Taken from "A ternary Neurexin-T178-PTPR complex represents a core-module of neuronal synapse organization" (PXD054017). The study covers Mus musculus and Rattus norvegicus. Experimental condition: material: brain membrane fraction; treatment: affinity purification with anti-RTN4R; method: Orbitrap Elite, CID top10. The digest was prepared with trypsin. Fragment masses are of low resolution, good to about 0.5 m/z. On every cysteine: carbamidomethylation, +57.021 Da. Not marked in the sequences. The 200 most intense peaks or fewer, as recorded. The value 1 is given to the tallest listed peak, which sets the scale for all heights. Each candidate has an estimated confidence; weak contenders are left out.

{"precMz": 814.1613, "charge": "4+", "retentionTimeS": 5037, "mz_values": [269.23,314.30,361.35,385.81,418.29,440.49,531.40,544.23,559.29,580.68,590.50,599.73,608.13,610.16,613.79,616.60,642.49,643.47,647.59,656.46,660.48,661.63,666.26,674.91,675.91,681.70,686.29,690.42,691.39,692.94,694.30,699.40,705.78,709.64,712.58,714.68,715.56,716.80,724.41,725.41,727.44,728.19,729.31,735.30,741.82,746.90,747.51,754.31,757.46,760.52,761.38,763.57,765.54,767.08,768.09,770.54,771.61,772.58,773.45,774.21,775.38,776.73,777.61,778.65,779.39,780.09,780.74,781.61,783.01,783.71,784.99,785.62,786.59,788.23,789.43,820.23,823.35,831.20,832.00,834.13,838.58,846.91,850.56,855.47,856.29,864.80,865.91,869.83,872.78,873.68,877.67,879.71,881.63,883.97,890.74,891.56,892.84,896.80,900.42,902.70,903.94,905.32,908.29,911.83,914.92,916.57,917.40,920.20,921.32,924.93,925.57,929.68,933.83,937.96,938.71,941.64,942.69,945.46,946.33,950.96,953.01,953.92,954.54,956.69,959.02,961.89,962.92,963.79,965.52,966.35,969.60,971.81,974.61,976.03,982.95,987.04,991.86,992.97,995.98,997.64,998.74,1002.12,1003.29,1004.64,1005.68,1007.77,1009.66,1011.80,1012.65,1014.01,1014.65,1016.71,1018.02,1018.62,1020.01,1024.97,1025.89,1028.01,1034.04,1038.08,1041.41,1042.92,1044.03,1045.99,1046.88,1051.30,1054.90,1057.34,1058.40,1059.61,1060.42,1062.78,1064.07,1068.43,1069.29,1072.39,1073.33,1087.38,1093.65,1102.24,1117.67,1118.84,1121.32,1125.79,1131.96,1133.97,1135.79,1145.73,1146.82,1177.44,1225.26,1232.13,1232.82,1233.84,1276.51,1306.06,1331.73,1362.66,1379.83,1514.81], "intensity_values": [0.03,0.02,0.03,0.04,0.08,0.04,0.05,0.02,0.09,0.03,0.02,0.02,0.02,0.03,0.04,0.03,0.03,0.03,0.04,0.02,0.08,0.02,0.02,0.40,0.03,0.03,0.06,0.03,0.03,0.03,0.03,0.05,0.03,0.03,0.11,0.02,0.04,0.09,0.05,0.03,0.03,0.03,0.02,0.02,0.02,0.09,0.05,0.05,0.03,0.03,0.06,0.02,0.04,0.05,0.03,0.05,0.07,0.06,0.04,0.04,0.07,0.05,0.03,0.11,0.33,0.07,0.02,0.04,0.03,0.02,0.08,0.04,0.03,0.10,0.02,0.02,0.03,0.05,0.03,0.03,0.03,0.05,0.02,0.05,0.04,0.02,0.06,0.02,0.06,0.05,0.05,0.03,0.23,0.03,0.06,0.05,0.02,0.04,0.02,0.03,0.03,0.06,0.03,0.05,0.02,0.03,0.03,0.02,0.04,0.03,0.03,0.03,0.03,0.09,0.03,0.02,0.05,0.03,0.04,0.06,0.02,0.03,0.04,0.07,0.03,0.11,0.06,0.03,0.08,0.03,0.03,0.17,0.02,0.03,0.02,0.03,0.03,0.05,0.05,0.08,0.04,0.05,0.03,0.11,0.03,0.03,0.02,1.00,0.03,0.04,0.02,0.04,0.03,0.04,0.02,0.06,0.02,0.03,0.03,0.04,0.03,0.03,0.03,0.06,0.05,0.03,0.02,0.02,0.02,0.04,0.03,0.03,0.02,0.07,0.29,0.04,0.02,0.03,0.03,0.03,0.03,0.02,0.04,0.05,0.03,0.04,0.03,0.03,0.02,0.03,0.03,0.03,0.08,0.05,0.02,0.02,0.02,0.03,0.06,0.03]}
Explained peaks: 361.35 -> y(3) | 418.29 -> y(4) | 531.40 -> y(5) | 559.29 -> b(10)^2 | 660.48 -> y(6) | 661.63 -> y(6)+i | 716.80 -> y(12)^2 | 746.90 -> b(13)^2 | 761.38 -> b(7) | 788.23 -> y(7) or b(14)-18^2 | 881.63 -> y(15)^2 | 937.96 -> y(16)^2 | 961.89 -> b(17)^2 | 1004.64 -> b(9) | 1005.68 -> b(9)+i | 1011.80 -> y(17)^2 | 1016.71 -> y(9) | 1069.29 -> y(18)^2 | 1117.67 -> b(10) | 1118.84 -> b(10)+i | 1145.73 -> y(10) | 1146.82 -> y(10)+i | 1232.82 -> b(11) | 1331.73 -> y(11)
Peptide: VLVDNGYENIDFITDITWEDLQEIGITK [almost certain]
Molecular formula: C147H225N33O50 | Calculated monoisotopic mass: 3252.6078 Da | Precursor error: +2.5 ppm | Bond coverage: 14 of 27 | Measured neutral mass: 3252.616 Da | Stretches of unproven order: V1-Y7, E8-N9, T14-I16, D20-Q22, I26-K28